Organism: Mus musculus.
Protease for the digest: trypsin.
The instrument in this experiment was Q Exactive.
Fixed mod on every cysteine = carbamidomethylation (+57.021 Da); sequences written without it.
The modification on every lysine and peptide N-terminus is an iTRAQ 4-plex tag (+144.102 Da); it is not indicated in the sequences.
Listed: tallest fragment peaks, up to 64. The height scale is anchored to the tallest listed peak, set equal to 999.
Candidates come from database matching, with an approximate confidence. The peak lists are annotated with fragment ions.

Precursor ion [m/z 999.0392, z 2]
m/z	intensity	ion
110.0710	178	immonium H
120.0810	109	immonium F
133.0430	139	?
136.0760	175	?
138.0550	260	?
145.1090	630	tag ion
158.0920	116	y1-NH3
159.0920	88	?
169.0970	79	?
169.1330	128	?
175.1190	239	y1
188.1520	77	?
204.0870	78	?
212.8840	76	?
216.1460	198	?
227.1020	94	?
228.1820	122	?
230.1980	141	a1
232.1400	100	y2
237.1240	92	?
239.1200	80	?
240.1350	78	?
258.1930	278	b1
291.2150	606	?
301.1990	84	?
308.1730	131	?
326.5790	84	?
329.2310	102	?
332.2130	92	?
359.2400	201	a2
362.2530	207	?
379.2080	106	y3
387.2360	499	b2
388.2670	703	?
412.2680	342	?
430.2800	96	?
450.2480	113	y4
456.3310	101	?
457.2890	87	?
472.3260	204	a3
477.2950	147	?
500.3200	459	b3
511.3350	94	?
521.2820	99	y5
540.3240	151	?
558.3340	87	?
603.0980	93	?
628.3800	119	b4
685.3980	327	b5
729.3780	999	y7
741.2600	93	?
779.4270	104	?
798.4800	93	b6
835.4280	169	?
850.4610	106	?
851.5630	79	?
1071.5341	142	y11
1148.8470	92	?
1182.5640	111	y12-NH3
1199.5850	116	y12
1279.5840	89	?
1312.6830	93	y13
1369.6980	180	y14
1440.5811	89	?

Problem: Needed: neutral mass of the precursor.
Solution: The m/z less the proton mass (1.00728), all multiplied by 2, is 1996.064 Da.

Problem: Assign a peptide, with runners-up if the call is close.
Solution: LELQGIQGAVDHAAAFGR - confident

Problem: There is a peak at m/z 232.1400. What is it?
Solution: At m/z 232.1400 the ion is y2, which denotes the last 2 residues (GR), charge 1+.